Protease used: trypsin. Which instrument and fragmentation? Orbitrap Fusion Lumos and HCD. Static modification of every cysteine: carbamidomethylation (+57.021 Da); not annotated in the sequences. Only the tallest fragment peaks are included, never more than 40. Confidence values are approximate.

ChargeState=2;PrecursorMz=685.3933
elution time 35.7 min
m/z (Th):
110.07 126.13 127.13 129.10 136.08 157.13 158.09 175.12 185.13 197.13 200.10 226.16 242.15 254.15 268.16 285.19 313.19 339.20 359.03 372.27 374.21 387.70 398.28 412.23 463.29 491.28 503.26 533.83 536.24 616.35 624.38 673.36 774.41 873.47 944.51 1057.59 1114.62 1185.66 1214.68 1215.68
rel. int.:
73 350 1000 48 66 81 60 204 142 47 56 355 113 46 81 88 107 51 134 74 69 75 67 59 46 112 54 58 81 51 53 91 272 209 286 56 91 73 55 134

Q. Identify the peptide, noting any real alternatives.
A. LAAGLAVTAVEQAR
Est. probability: 99%

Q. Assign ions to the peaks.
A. {"a2": 157.13, "y1-NH3": 158.09, "y1": 175.12, "b2": 185.13, "int(AAG)": 200.10, "int(AGL)": 242.15, "a4": 285.19, "b4": 313.19, "y3": 374.21, "y6": 673.36, "y7": 774.41, "y8": 873.47, "y9": 944.51, "y10": 1057.59, "y11": 1114.62, "y12": 1185.66}